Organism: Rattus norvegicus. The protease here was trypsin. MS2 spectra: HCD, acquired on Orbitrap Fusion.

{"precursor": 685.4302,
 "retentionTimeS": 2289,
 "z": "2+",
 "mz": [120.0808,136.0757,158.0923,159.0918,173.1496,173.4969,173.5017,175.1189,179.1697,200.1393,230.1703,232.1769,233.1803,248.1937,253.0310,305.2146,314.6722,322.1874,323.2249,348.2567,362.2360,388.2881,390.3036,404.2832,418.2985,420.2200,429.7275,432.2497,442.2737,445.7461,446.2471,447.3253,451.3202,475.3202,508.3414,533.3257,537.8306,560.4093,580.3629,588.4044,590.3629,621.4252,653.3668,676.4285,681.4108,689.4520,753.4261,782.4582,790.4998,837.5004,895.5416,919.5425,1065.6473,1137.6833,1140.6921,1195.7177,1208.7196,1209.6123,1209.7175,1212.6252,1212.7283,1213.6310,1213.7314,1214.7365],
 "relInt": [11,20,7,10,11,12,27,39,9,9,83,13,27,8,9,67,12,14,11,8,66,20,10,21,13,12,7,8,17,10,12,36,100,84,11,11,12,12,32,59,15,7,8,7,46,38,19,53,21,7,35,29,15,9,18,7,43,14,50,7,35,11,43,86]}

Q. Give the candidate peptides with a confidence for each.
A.
1. [TMTpro]-GILTTEK[TMTpro], probability 0.99

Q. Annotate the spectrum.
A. 305.2146 tag ion, 362.2360 b1, 447.3253 a2, 451.3202 y1, 475.3202 b2, 560.4093 a3, 580.3629 y2, 588.4044 b3, 676.4285 prec-H2O++, 681.4108 y3, 689.4520 b4, 782.4582 y4, 790.4998 b5, 895.5416 y5, 919.5425 b6